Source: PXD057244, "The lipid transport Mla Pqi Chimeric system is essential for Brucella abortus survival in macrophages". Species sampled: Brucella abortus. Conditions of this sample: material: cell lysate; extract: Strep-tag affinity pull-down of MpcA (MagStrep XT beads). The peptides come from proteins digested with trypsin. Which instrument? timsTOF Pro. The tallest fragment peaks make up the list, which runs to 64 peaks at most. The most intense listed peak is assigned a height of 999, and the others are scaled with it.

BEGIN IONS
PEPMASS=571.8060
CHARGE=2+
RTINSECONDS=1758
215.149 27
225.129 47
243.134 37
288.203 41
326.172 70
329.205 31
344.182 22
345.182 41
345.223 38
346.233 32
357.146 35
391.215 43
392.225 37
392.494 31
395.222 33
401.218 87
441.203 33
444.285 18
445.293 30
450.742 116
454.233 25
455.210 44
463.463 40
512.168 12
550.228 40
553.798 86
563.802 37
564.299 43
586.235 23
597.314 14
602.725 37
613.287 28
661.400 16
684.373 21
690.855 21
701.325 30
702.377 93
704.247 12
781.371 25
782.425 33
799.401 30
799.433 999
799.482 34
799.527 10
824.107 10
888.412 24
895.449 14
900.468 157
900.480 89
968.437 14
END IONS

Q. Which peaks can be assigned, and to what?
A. y_2+ +LR (288.203); y_3+ +G (345.223); y_4+ +V (444.285); y_6+ +EE (702.377); y_7+ +P (799.433); y_8+ +T (900.480); y_8++ (450.742); b_2+ +EI (243.134); b_3+ +T (344.182); y_6-H2O+ (684.373); y_7-H2O++ (391.215); b_3-H2O+ (326.172); internal PEEV (455.210)

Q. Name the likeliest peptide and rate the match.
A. EITPEEVGLR, high, 99%

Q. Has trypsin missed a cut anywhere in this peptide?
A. None present.

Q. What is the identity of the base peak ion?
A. Ion y_7+ is the peak at m/z 799.433: the last 7 residues (PEEVGLR), charge 1+.